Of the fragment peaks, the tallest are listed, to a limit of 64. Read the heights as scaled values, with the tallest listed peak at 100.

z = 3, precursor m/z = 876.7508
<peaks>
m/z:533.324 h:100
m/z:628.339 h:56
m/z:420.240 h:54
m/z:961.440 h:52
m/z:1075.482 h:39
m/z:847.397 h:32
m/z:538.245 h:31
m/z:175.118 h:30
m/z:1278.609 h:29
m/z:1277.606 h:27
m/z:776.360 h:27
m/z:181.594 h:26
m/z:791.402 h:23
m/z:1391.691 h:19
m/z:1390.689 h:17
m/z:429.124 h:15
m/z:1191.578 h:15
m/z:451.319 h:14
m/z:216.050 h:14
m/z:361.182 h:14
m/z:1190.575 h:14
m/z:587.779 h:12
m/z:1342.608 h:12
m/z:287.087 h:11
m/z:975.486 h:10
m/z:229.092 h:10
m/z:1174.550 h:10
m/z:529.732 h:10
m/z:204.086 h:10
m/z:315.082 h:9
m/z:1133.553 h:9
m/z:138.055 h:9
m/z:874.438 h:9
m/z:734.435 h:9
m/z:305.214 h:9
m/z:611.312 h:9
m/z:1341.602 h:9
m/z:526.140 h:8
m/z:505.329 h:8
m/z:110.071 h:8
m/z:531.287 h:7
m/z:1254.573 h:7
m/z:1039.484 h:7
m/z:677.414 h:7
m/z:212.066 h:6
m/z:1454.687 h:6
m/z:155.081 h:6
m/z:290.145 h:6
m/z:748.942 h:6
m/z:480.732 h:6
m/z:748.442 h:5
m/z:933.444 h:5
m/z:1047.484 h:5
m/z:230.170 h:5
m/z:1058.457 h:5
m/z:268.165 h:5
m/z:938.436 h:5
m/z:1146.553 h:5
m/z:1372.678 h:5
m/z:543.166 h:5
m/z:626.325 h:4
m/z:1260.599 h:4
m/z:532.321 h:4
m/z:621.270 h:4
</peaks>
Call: [TMTpro]-DLY[Phospho]ANNVLSGGTTM[Oxidation]YPGIADR
Confidence: 99%
Lower-ranked matches: none
Mods: a TMTpro tag on the N-terminus, phosphorylation on Y3 and oxidation on M14
Monoisotopic mass: 2627.2263 Da
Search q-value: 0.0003
Neutral mass: 2627.231 Da
Assignments:
175.12: y1
290.15: y2
361.18: y3
531.29: y5
628.34: y6
791.40: y7
938.44: y8
1039.48: y9
1254.57: y12
1341.60: y13
1454.69: y14
420.24: b1
533.32: b2
776.36: b3
847.40: b4
961.44: b5
1075.48: b6
1174.55: b7
611.31: y6-NH3
874.44: y8-CH4SO
975.49: y9-CH4SO
1133.55: y11-CH4SO
1190.58: y12-CH4SO
1277.61: y13-CH4SO
1390.69: y14-CH4SO
1058.46: b6-NH3
505.33: a2
1047.48: a6
1146.55: a7
155.08: int PG
229.09: int NN
268.17: int PGI
305.21: cleaved tag
1191.58: y12-CH4SO isotope
1278.61: y13-CH4SO isotope
1342.61: y13 isotope
1391.69: y14-CH4SO isotope

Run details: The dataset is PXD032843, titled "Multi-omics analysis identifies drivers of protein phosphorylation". The sample was sourced from Mus musculus. Digested with trypsin. Fragmented by HCD.